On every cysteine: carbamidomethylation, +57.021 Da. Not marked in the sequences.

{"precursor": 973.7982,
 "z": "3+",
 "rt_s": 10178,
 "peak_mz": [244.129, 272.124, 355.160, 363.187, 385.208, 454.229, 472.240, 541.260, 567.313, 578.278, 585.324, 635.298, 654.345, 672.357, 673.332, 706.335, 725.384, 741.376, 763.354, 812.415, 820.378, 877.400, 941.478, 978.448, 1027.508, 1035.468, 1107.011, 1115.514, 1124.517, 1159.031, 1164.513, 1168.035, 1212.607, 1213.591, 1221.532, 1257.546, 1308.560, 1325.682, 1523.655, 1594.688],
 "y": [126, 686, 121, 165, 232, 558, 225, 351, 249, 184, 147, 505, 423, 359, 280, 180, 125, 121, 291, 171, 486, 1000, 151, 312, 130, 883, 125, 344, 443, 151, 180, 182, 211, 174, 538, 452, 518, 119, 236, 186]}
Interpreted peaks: 363.187: y3 +SEK; 578.278: y6 +GGT; 635.298: y7 +G; 706.335: y8 +A; 763.354: y9 +G; 820.378: y10 +G; 877.400: y11 +G; 978.448: y12 +T; 1035.468: y13 +G; 1164.513: y14 +E; 1221.532: y15 +G; 1308.560: y16 +S; 1523.655: y18 +SQ; 1594.688: y19 +A; 1124.517: y26 2+; 1168.035: y27 2+ +S; 272.124: b3 +DGV; 385.208: b4 +L; 472.240: b5 +S; 585.324: b6 +L; 672.357: b7 +S; 1212.607: b13; 1325.682: b14 +I; 1115.514: y26-H2O 2+; 1159.031: y27-H2O 2+; 454.229: b5-H2O; 567.313: b6-H2O; 654.345: b7-H2O; 244.129: a3; 541.260: int PLGSGE
What it could be:
#1 DGVLSLSPLGSGEIASQSGEGTGGGAGGGTSEK: confident
Mods: none
Matched intensity: 85%
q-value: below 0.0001
Observed mass: 2918.373 Da

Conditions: Conditions of this sample: organism: Synechococcus; treatment: uninfected. The proteins had been digested by trypsin. Setup: Q Exactive, HCD.